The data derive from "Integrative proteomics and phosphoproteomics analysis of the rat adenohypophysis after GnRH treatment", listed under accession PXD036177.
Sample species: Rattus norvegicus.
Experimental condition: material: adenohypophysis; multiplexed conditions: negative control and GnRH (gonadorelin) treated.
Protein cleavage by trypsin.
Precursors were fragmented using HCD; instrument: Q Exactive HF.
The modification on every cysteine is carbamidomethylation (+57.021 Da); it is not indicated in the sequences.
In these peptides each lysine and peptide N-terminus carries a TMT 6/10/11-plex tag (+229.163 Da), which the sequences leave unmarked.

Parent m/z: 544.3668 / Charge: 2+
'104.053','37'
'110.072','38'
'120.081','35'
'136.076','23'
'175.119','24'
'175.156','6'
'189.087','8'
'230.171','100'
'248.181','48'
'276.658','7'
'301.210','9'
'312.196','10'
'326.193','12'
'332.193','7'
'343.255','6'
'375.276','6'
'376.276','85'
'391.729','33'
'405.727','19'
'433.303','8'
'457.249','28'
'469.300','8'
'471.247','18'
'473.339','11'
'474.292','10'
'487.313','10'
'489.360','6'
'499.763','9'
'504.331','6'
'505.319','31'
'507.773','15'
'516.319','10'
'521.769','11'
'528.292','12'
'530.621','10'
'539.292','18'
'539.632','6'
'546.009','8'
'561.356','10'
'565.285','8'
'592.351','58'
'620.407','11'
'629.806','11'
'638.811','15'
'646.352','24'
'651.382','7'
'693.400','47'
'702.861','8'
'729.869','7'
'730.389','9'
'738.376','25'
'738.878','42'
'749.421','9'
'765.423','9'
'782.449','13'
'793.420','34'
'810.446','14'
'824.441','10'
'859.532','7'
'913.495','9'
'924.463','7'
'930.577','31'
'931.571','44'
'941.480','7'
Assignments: 230.17 whole tag; 376.28 y1; 301.21 b1; 489.36 y2
Best candidate: AAAGVLK 0.90
PTMs: only the fixed ones
Precursor error: +2.2 ppm
Matched intensity: 16%
Bond coverage: 3 of 6
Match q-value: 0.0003
Neutral mass: 1086.719 Da